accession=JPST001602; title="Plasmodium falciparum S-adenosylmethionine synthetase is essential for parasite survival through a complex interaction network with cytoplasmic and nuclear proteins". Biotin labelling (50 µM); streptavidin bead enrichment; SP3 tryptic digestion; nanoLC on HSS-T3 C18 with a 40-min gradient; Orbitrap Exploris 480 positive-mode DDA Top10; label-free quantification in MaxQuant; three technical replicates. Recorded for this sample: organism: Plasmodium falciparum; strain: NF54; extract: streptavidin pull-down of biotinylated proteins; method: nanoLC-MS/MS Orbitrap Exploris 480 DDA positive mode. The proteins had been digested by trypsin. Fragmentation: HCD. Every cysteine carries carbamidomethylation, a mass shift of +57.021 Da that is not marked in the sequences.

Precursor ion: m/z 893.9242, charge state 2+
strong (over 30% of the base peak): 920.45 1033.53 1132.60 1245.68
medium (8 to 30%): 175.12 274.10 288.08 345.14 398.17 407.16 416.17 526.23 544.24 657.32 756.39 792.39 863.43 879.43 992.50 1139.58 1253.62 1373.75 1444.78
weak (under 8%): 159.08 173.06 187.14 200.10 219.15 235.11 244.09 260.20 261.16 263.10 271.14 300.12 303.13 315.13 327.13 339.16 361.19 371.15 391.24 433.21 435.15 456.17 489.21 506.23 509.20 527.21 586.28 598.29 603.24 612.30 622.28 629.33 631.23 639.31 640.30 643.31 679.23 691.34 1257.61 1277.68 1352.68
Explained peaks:
260.20: y2 +LK
391.24: y3 +M
691.34: y6 +NGE
792.39: y7 +T
879.43: y8 +S
992.50: y9 +L
1139.58: y10 +F
1253.62: y11 +N
1352.68: y12 +V
173.06: b2 +GD
288.08: b3 +D
435.15: b4 +F
631.23: b6-NH3
407.16: a4
303.13: internal STN
361.19: internal FVN
First choice: GDDFVNFLSTNGEMLK, 99%
PTMs: none; Calculated mass: 1785.8244 Da; Precursor error: +5.3 ppm; Explained intensity: 23%; Backbone bonds with an ion: 11 of 15; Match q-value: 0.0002; Residues whose order the peaks leave open: G1-D2, N11-E13, L15-K16